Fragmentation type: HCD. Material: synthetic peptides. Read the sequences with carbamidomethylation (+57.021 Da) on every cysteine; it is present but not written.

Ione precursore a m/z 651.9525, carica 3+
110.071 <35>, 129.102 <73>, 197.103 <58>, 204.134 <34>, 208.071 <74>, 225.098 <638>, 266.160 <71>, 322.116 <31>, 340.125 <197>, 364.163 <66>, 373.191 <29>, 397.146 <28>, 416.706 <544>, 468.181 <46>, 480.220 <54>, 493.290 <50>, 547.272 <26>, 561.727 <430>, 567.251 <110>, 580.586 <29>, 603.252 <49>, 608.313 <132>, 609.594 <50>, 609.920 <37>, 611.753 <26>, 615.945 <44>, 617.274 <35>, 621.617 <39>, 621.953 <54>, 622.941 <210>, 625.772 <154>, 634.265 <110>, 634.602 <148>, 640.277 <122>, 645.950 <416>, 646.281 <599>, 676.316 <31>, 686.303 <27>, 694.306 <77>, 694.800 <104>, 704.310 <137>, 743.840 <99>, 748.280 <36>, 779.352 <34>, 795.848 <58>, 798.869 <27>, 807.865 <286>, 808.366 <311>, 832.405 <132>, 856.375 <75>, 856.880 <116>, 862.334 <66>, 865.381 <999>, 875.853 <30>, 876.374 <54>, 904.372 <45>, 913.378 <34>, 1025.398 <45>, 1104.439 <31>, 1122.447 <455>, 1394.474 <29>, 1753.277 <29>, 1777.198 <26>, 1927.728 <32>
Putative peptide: SHDGAVHKPYNCSHCGK
Probability correct: 0.99
Modified residues: only the fixed ones; Formula: C80H120N28O26S2; Calculated monoisotopic mass: 1952.8370 Da; Matched intensity: 83%; Bonds covered: 14 of 16; Observed mass: 1952.836 Da; Order not fixed by the main ion series: C12-H14
Matched peaks: Imm-H 110.071 | y(1)-H2O 129.102 | a(2) 197.103 | y(2) 204.134 | b(2) 225.098 | int. HK 266.160 | b(3)-H2O 322.116 | b(3) 340.125 | y(3) 364.163 | b(4) 397.146 | b(8)²⁺ 416.706 | b(5) 468.181 | y(9)²⁺ 561.727 | b(6) 567.251 | y(16)³⁺ 622.941 | y(10)²⁺ 625.772 | parent-H2O³⁺ 645.950 | parent-NH3³⁺ 646.281 | a(7) 676.316 | b(7)-H2O 686.303 | y(11)²⁺ 694.306 | b(7) 704.310 | y(12)²⁺ 743.840 | y(6) 748.280 | y(13)²⁺ 779.352 | b(14)²⁺ 795.848 | y(14)-H2O²⁺ 798.869 | y(14)²⁺ 807.865 | y(14)²⁺+i 808.366 | b(8) 832.405 | y(15)-H2O²⁺ 856.375 | y(15)-H2O²⁺+i 856.880 | y(7) 862.334 | y(15)²⁺ 865.381 | b(15)²⁺ 875.853 | b(16)²⁺ 904.372 | y(8) 1025.398 | y(9)-H2O 1104.439 | y(9) 1122.447